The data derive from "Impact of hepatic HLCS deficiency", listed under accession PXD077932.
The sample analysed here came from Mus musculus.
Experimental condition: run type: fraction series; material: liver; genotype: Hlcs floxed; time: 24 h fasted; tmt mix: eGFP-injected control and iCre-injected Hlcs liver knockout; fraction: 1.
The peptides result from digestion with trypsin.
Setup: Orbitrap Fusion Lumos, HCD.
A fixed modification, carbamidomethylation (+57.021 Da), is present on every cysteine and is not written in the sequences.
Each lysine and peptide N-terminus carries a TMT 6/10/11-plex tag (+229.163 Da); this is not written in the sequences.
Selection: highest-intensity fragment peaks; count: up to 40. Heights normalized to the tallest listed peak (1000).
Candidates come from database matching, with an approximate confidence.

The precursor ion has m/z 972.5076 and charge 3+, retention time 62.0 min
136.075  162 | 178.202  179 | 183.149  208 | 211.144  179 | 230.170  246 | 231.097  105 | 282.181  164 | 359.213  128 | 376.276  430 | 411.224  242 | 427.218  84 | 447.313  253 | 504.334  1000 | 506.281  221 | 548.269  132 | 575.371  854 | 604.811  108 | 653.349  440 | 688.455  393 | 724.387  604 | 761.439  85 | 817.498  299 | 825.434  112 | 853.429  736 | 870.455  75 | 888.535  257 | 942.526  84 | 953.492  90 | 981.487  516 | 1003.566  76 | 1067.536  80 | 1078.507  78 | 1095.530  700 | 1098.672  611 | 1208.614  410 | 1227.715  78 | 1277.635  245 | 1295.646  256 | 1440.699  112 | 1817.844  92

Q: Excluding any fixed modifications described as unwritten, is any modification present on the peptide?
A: The answer is no.

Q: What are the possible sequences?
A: EFFAEQNLSYTEEPLAEIAGAK (almost certain, 99%)

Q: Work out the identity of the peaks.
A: 136.075 is Imm-Y; 183.149 is int PL-CO; 211.144 is int PL; 230.170 is cleaved tag; 231.097 is int TE; 282.181 is int PLA; 359.213 is b1; 376.276 is y1; 411.224 is int EPLA; 447.313 is y2; 504.334 is y3; 506.281 is b2; 575.371 is y4; 653.349 is b3; 688.455 is y5; 724.387 is b4; 817.498 is y6; 825.434 is a5; 853.429 is b5; 888.535 is y7; 953.492 is a6; 981.487 is b6; 1067.536 is a7; 1078.507 is b7-NH3; 1095.530 is b7; 1098.672 is y9; 1208.614 is b8; 1227.715 is y10; 1277.635 is b9-H2O; 1295.646 is b9; 1440.699 is b10-H2O; 1817.844 is b13

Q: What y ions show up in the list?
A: y1, y2, y3, y4, y5, y6, y7, y9 and y10.